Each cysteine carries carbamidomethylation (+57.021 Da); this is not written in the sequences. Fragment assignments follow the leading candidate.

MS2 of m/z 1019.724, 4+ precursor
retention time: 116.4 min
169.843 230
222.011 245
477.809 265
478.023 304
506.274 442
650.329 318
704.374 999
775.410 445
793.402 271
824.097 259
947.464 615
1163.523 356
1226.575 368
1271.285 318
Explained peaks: 506.274 = y4, 704.374 = y6 +PT, 775.410 = y7 +A, 947.464 = y9 +GD, 1163.523 = y11 +SE, 650.329 = b6, 1226.575 = b24-NH3^2
Peptide candidates:
1. LSHSPQPPSLGDPVEHLSETSADSLEAMSEGDAPTPFSR | 60%
Measured neutral mass: 4074.867 Da

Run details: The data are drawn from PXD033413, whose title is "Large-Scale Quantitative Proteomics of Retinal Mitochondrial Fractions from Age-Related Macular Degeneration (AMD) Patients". Species sampled: Homo sapiens. Proteins were proteolysed with trypsin. Run on Orbitrap Fusion Lumos.